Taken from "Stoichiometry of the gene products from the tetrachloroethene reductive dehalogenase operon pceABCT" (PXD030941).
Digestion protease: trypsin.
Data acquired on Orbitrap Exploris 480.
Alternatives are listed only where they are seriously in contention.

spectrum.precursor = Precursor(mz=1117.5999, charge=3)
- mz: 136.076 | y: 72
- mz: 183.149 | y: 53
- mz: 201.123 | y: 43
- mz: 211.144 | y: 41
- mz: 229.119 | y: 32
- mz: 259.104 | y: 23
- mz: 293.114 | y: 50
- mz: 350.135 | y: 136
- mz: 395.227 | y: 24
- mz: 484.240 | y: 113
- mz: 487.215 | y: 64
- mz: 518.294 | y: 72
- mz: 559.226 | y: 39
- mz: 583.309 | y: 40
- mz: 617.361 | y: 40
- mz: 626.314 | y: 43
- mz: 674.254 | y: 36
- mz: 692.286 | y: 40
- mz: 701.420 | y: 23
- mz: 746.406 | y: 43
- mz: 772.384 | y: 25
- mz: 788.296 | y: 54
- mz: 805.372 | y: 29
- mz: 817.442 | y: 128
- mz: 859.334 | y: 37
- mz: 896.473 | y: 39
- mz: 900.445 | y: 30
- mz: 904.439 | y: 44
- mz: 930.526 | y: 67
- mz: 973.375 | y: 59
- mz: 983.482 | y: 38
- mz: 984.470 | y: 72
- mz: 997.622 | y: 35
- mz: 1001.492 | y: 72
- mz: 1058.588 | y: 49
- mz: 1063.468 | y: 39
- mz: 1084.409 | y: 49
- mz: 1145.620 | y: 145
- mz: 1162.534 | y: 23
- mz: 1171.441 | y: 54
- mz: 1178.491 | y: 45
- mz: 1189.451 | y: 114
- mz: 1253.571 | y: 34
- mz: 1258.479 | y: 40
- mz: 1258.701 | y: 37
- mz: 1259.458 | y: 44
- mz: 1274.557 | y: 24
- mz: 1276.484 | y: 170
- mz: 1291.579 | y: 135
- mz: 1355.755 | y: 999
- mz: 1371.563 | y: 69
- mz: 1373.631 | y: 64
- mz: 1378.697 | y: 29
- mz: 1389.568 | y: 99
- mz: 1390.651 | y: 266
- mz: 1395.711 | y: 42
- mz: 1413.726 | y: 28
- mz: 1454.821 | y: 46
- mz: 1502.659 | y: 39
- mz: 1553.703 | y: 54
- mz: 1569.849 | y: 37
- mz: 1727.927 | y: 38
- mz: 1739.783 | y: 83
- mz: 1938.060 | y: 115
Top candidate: QSLSNLEQTPITTPLGTDVPLSQIAEVTIER (99%)
Calculated mass: 3349.7617 Da
Error: +4.8 ppm
Matched intensity: 52%
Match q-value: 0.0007
Residues the ladder does not order: Q1-E7, P10-T13, P14-L15, G16-T17, T28-R31
Annotated peaks:
- mz: 136.076 | y: 72 | ann: ?
- mz: 183.149 | y: 53 | ann: internal-PI-CO
- mz: 201.123 | y: 43 | ann: internal-SL
- mz: 211.144 | y: 41 | ann: internal-PI
- mz: 229.119 | y: 32 | ann: internal-EV
- mz: 259.104 | y: 23 | ann: ?
- mz: 293.114 | y: 50 | ann: ?
- mz: 350.135 | y: 136 | ann: ?
- mz: 395.227 | y: 24 | ann: ?
- mz: 484.240 | y: 113 | ann: internal-PLGTD
- mz: 487.215 | y: 64 | ann: ?
- mz: 518.294 | y: 72 | ann: y4
- mz: 559.226 | y: 39 | ann: ?
- mz: 583.309 | y: 40 | ann: internal-PLGTDV
- mz: 617.361 | y: 40 | ann: y5
- mz: 626.314 | y: 43 | ann: b6-NH3
- mz: 674.254 | y: 36 | ann: ?
- mz: 692.286 | y: 40 | ann: ?
- mz: 701.420 | y: 23 | ann: ?
- mz: 746.406 | y: 43 | ann: y6
- mz: 772.384 | y: 25 | ann: b7
- mz: 788.296 | y: 54 | ann: ?
- mz: 805.372 | y: 29 | ann: ?
- mz: 817.442 | y: 128 | ann: y7
- mz: 859.334 | y: 37 | ann: ?
- mz: 896.473 | y: 39 | ann: ?
- mz: 900.445 | y: 30 | ann: b8
- mz: 904.439 | y: 44 | ann: ?
- mz: 930.526 | y: 67 | ann: y8
- mz: 973.375 | y: 59 | ann: ?
- mz: 983.482 | y: 38 | ann: b9-H2O
- mz: 984.470 | y: 72 | ann: b9-NH3
- mz: 997.622 | y: 35 | ann: ?
- mz: 1001.492 | y: 72 | ann: b9
- mz: 1058.588 | y: 49 | ann: y9
- mz: 1063.468 | y: 39 | ann: ?
- mz: 1084.409 | y: 49 | ann: ?
- mz: 1145.620 | y: 145 | ann: y10
- mz: 1162.534 | y: 23 | ann: ?
- mz: 1171.441 | y: 54 | ann: ?
- mz: 1178.491 | y: 45 | ann: ?
- mz: 1189.451 | y: 114 | ann: ?
- mz: 1253.571 | y: 34 | ann: ?
- mz: 1258.479 | y: 40 | ann: ?
- mz: 1258.701 | y: 37 | ann: y11
- mz: 1259.458 | y: 44 | ann: ?
- mz: 1274.557 | y: 24 | ann: ?
- mz: 1276.484 | y: 170 | ann: ?
- mz: 1291.579 | y: 135 | ann: ?
- mz: 1355.755 | y: 999 | ann: y12
- mz: 1371.563 | y: 69 | ann: ?
- mz: 1373.631 | y: 64 | ann: ?
- mz: 1378.697 | y: 29 | ann: ?
- mz: 1389.568 | y: 99 | ann: ?
- mz: 1390.651 | y: 266 | ann: ?
- mz: 1395.711 | y: 42 | ann: b13-H2O
- mz: 1413.726 | y: 28 | ann: b13
- mz: 1454.821 | y: 46 | ann: y13
- mz: 1502.659 | y: 39 | ann: ?
- mz: 1553.703 | y: 54 | ann: ?
- mz: 1569.849 | y: 37 | ann: y14
- mz: 1727.927 | y: 38 | ann: y16
- mz: 1739.783 | y: 83 | ann: ?
- mz: 1938.060 | y: 115 | ann: y18